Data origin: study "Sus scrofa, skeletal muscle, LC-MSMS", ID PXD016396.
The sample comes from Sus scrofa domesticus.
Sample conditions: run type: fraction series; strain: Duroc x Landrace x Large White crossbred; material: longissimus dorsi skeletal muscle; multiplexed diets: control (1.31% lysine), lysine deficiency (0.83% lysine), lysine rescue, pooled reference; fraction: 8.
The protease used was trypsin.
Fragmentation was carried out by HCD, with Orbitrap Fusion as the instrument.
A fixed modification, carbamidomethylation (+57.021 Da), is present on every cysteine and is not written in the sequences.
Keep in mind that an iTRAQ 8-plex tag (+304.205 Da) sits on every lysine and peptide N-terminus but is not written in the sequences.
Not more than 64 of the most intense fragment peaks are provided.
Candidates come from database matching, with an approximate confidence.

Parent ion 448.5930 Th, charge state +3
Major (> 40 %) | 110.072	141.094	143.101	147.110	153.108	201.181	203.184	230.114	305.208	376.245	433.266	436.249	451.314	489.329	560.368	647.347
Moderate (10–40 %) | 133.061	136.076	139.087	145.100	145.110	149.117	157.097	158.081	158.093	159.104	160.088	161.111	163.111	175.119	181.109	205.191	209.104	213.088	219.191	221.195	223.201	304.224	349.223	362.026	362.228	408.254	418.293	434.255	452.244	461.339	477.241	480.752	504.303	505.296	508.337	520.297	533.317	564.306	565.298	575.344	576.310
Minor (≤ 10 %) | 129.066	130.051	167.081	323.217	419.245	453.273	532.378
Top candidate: ALAHAVQSSR 99%
Elemental formula: C50[13C]7H98N19[15N]O17
Calculated monoisotopic mass: 1342.7624 Da
Share of listed intensity explained: 25%
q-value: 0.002
Residues whose order the peaks leave open: Q7-S9
Labelled peaks:
110.072  imm(H)
158.093  y1-NH3
175.119  y1
349.223  b4++
376.245  b1
461.339  a2
477.241  y4
489.329  b2
532.378  a3
560.368  b3
576.310  y5
647.347  y6